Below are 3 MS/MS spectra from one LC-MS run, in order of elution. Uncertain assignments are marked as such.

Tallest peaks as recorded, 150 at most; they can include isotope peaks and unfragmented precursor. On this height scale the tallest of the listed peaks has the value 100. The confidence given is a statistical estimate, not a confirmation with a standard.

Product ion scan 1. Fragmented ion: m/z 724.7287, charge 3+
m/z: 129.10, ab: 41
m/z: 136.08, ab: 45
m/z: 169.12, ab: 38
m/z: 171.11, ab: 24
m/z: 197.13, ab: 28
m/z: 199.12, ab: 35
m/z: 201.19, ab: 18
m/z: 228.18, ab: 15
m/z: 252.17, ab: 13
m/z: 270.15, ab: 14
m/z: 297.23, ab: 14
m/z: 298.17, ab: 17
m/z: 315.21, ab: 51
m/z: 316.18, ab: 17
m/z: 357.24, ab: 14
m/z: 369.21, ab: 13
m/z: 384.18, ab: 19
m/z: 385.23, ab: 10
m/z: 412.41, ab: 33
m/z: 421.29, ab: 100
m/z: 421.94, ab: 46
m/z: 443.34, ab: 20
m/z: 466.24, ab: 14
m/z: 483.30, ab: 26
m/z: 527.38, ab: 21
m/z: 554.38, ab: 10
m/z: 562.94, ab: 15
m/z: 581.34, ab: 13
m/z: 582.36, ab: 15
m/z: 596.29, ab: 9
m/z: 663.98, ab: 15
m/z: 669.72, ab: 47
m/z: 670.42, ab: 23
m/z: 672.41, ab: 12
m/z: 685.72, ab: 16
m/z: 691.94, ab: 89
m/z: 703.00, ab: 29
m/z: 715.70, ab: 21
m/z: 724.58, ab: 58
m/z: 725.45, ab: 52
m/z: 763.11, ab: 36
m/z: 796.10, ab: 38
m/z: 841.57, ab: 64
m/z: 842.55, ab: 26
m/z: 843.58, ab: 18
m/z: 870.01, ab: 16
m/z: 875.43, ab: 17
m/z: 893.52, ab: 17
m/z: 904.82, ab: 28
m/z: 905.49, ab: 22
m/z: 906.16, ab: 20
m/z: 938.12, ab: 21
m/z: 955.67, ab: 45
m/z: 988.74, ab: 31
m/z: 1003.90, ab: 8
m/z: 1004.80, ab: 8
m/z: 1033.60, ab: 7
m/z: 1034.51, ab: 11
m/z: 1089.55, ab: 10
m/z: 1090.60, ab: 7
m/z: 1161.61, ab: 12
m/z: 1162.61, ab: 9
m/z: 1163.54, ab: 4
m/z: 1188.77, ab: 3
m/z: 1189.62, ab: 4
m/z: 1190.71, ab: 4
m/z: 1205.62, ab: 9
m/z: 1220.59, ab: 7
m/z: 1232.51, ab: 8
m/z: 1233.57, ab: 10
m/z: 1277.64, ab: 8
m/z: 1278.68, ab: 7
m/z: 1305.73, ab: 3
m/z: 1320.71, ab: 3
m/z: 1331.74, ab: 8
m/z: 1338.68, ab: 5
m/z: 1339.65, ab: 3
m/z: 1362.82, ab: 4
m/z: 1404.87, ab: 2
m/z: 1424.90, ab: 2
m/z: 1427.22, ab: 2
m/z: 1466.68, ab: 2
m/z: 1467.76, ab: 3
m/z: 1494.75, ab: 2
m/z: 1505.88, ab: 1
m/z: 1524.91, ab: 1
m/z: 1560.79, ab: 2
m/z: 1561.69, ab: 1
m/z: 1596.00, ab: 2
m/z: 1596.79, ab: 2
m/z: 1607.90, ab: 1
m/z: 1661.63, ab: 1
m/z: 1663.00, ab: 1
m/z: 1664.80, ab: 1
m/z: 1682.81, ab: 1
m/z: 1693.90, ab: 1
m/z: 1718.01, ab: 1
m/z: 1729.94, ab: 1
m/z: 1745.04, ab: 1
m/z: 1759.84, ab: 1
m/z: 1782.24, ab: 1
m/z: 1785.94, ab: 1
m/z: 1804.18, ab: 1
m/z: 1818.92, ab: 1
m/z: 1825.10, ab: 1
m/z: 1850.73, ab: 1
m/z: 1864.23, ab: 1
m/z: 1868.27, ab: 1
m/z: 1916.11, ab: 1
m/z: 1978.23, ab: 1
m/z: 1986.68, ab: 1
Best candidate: VPTANVSVVDLTC[+31.9898]RLEKPAK
Confidence: 35%
Fragment annotation:
- y3, 315.21
- y4, 443.34
- y7, 841.57
- y7²⁺, 421.29
- y10, 1190.71
- y11, 1305.73
- y12, 1404.87
- y12²⁺, 703.00
- y14²⁺, 796.10
- y17²⁺, 938.12
- y18²⁺, 988.74
- y19³⁺, 691.94
- b2, 197.13
- b3, 298.17
- b4, 369.21
- b5, 483.30
- b6, 582.36
- b13, 1331.74
- b16, 1729.94
- y1-H2O, 129.10
- y2-NH3, 201.19
- y3-H2O, 297.23
- y16-H2O²⁺, 893.52
- b5-NH3, 466.24
- b19-H2O²⁺, 1004.80
- a2, 169.12
- a3, 270.15
- y5-H2O or a6, 554.38
- y10²⁺ or y16-H2O³⁺, 596.29
- y7 iso1, 842.55

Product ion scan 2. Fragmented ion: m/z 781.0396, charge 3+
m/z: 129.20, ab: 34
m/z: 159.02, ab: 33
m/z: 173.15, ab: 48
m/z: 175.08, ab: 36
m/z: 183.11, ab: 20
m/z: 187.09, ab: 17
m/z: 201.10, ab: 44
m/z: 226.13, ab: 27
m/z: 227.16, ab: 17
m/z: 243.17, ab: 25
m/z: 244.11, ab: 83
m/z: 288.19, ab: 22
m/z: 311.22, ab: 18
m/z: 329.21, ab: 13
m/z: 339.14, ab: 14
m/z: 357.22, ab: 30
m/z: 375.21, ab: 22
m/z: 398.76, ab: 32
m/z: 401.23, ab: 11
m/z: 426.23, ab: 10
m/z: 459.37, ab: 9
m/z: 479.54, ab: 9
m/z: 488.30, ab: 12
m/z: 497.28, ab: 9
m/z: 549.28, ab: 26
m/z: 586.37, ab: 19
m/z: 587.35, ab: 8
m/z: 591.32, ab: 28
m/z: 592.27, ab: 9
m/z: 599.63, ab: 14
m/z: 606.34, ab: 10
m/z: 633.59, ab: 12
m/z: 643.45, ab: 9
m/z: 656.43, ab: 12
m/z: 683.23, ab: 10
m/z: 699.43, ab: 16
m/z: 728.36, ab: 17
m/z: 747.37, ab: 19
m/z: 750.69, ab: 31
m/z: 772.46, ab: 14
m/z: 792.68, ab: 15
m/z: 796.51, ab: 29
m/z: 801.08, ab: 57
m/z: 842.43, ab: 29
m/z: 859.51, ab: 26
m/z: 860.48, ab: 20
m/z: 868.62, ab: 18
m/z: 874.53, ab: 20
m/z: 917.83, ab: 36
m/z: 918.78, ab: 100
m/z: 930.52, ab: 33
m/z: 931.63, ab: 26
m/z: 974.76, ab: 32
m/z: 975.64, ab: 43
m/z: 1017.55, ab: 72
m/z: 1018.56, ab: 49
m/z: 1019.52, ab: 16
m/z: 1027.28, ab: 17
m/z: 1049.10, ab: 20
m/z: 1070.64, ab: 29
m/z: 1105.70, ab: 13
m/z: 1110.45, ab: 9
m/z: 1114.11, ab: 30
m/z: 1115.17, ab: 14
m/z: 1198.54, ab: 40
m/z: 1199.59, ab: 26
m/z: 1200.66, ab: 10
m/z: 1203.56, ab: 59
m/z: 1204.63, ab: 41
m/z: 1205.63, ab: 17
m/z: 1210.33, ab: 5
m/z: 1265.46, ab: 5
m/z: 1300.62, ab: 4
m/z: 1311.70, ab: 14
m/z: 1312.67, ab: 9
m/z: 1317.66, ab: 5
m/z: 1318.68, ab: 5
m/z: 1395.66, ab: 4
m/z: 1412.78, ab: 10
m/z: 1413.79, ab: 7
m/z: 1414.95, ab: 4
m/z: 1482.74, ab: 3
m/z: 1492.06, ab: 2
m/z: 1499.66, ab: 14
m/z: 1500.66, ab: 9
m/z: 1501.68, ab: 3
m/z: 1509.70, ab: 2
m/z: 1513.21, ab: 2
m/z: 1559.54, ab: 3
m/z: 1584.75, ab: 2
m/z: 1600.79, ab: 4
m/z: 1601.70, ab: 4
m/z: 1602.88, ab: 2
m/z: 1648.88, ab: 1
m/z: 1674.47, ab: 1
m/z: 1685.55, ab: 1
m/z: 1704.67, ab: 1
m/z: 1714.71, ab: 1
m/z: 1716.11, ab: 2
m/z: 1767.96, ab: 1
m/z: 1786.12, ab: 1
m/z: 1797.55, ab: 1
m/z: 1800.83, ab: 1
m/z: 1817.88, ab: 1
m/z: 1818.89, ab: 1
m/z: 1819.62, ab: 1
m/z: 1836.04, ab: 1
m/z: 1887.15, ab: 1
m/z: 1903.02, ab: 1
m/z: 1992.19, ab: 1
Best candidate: LSSCDSFTSTINELNHCLSLR as its M+1 isotope
Confidence: 90%
Fragment annotation:
- y1, 175.08
- y2, 288.19
- y3, 375.21
- y4, 488.30
- y5, 591.32
- y6, 728.36
- y7, 842.43
- y10, 1198.54
- y10²⁺, 599.63
- y11, 1311.70
- y11²⁺, 656.43
- y12, 1412.78
- y13, 1499.66
- y13²⁺, 750.69
- y14, 1600.79
- y14²⁺, 801.08
- y15²⁺, 874.53
- y17²⁺, 975.64
- y19²⁺, 1070.64
- y20²⁺, 1114.11
- b2, 201.10
- y3-H2O, 357.22
- y12-NH3, 1395.66
- y13-NH3, 1482.74
- b2-H2O, 183.11
- a2, 173.15
- y16²⁺ or b17-H2O²⁺, 917.83
- y18²⁺ or b19²⁺, 1027.28
- y5 iso1, 592.27
- y10 iso1, 1199.59
- y11 iso1, 1312.67
- y12 iso1, 1413.79
- y13 iso1, 1500.66
- y14 iso1, 1601.70

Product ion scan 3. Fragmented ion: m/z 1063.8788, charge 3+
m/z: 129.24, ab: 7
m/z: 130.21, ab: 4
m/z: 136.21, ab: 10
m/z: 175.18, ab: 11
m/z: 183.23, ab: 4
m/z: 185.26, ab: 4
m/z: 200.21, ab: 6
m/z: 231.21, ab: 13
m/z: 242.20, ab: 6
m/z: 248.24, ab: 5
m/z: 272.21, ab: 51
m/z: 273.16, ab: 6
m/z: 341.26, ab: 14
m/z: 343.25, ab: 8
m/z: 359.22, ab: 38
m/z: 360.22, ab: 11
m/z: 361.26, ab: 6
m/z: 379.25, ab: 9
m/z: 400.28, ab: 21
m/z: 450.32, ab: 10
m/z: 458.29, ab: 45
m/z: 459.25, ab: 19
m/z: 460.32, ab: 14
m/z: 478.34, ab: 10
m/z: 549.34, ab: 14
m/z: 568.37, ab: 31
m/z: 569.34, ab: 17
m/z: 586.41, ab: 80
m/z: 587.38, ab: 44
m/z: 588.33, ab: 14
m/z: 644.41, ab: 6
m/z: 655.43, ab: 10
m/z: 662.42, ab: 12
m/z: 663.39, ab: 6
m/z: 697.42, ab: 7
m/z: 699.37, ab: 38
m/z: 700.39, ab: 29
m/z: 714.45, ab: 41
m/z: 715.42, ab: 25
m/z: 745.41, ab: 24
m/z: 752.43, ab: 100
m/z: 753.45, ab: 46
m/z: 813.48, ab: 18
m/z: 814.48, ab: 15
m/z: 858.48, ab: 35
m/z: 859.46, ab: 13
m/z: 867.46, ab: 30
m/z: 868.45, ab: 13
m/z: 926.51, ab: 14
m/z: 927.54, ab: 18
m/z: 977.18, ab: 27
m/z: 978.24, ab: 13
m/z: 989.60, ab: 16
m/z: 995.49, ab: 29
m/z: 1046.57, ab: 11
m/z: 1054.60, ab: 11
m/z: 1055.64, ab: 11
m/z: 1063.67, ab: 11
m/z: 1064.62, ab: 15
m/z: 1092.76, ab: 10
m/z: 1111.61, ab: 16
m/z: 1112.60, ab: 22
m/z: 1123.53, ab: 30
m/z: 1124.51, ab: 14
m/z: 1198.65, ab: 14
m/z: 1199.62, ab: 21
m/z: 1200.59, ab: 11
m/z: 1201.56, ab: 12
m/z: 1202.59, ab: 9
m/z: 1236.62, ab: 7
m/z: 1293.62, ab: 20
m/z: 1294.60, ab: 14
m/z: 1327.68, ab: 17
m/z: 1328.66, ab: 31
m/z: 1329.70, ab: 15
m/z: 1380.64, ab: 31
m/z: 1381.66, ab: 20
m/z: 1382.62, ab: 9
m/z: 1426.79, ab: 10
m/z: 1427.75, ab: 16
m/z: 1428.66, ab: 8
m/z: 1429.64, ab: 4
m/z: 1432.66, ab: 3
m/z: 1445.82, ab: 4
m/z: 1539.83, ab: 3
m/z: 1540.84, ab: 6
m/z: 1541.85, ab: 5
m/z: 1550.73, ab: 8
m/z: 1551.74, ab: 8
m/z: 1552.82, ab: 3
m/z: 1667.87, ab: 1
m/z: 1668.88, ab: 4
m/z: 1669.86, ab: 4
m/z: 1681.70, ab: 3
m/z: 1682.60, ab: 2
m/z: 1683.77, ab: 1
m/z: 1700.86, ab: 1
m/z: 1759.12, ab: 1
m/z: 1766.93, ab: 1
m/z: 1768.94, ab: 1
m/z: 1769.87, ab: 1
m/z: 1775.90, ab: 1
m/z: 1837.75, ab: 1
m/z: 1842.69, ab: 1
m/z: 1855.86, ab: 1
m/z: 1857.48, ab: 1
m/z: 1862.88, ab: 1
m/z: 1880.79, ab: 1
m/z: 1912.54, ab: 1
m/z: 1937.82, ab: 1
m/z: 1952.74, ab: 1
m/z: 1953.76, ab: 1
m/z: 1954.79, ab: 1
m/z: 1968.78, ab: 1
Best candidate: SGAYVALTLLGSSPSSM[Oxidation]GISGLQQDPSPAGAPR as its M+1 isotope
Confidence: 90%
Molecular formula: C136H222N38O48S
Fragment annotation:
- y1, 175.18
- y2, 272.21
- y3, 343.25
- y4, 400.28
- y6, 568.37
- y7, 655.43
- y8, 752.43
- y9, 867.46
- y10, 995.49
- y11, 1123.53
- y12, 1236.62
- y13, 1293.62
- y14, 1380.64
- y16, 1550.73
- b4, 379.25
- b5, 478.34
- b6, 549.34
- b7, 662.42
- b10, 989.60
- b11, 1046.57
- b21²⁺, 977.18
- y19-H2O²⁺, 927.54
- b7-H2O, 644.41
- b8-H2O, 745.41
- b9-H2O, 858.48
- immonium Y, 136.21
- b7 iso1, 663.39
- y8 iso1, 753.45
- b9-H2O iso1, 859.46
- y9 iso1, 868.45
- y11 iso1, 1124.51
- y13 iso1, 1294.60
- y14 iso1, 1381.66
- y16 iso1, 1551.74

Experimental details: The origin of the sample is Homo sapiens. Sample conditions: strain: HEK; material: cell lysate; extract: GFP-Trap immunoprecipitation, on-bead trypsin/LysC digest; time: 2 days after transfection. The enzyme used for digestion was trypsin. Spectra were acquired by HCD fragmentation; the instrument was Orbitrap Fusion. Fragment masses are of low resolution, good to about 0.5 m/z.